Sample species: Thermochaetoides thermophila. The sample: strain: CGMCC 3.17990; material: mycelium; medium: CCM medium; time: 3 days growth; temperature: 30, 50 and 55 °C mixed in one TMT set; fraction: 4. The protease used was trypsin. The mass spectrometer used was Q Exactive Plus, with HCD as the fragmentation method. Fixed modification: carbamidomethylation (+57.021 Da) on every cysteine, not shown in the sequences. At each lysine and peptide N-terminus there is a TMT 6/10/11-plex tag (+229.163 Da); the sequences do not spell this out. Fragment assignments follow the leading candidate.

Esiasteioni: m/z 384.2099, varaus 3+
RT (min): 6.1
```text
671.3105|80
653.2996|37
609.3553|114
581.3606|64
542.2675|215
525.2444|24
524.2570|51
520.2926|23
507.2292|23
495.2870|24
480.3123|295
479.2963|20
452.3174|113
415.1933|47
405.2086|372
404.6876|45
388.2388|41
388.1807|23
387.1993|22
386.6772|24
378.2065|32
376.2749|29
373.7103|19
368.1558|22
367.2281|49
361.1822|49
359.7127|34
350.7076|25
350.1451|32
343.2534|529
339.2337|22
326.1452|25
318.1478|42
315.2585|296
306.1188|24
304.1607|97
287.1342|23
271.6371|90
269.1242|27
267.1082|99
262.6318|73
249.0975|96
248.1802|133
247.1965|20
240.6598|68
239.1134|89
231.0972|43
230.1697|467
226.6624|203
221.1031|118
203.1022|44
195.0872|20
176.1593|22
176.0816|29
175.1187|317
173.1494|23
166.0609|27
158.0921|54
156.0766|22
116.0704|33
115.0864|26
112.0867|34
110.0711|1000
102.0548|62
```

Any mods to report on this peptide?
No modifications to list.

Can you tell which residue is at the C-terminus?
Arginine, symbol R.

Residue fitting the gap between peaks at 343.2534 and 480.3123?
The residue matching the gap of 137.0589 is histidine (H), residue mass 137.0589.

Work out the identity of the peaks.
175.12,y1
304.16,y2
405.21,y3
542.27,y4
271.64,y4++
671.31,y5
404.69,y6++
343.25,b1
480.31,b2
240.66,b2++
609.36,b3
373.71,b4++
158.09,y1-NH3
287.13,y2-NH3
387.20,y3-H2O
388.18,y3-NH3
524.26,y4-H2O
525.24,y4-NH3
262.63,y4-H2O++
653.30,y5-H2O
315.26,a1
452.32,a2
581.36,a3
378.21,prec-H2O+++
203.10,internal TE-CO
221.10,internal HT-H2O
231.10,internal TE
239.11,internal HT
249.10,internal HE-H2O
267.11,internal HE
350.15,internal EHT-H2O
368.16,internal EHT
102.05,immonium E
110.07,immonium H
112.09,immonium R-NH3
230.17,intact tag

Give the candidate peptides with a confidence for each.
#1 IHEHTER: very strong